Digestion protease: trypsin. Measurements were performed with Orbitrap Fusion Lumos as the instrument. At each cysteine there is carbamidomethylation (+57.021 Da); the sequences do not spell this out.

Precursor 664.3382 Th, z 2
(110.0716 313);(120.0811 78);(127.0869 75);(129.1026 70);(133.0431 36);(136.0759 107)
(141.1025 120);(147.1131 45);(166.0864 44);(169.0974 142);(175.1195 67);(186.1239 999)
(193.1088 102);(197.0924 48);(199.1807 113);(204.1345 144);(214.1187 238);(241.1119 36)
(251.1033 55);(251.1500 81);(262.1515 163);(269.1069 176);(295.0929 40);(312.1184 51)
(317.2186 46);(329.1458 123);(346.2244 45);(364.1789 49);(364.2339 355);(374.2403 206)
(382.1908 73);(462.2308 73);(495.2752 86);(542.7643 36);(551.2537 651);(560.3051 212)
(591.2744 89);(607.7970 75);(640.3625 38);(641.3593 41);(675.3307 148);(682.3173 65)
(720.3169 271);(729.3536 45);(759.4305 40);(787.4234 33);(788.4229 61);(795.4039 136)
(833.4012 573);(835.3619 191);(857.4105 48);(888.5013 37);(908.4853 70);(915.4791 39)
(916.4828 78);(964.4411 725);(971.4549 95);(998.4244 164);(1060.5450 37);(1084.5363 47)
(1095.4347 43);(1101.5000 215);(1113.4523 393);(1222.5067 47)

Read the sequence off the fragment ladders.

The 2+ precursor at m/z 664.3382 corresponds to a neutral mass of 1326.662 Da.

y ladder from the C-terminus, baseline water + proton = 19.018:
y1 175.1195: +156.1017 = R
y2 262.1515: +87.0320 = S
y4 462.2308: +200.0793 = possibly A + E (order not shown)
y5 591.2744: +129.0436 = E
y6 720.3169: +129.0425 = E
y7 833.4012: +113.0843 = L/I
y8 964.4411: +131.0399 = M
y9 1101.5000: +137.0589 = H
Delta mass, final y ion to intact peptide (MH+): 226.17 = possibly L/I + L/I

b-ion ladder, read starting at the N-terminus, from a single proton (1.007):
b? 364.2339: +363.2266 = unidentified residues
b? 495.2752: +131.0413 = M

Combined: [226.17 Da]HMLEE[200.0793 Da]SR. These steps give only the mass of each gap. Mass does not tell L from I, so L stands for either.

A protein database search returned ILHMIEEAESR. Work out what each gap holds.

- IL: calculated 226.168, observed 226.17
- AE: calculated 200.080, observed 200.0793
Its calculated mass is 1326.660 Da, and the precursor gives 1326.662.

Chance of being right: 99%
Peak identities:
175.1195: y1 +R
262.1515: y2 +S
462.2308: y4 +AE
591.2744: y5 +E
720.3169: y6 +E
833.4012: y7 +I
964.4411: y8 +M
1101.5000: y9 +H
551.2537: y9(2+)
607.7970: y10(2+) +L
364.2339: b3 +ILH
495.2752: b4 +M
346.2244: b3-H2O
199.1807: a2
241.1119: int HM-CO
251.1500: int LH
269.1069: int HM
382.1908: int LHM
110.0716: imm H
Probable second peptide in the scan: RVQDTEQNLIITEYNR [z=3] - y5 682.3173, b6 729.3536, y6 795.4039, b7 857.4105, y7 908.4853, b8 971.4549, b9 1084.5363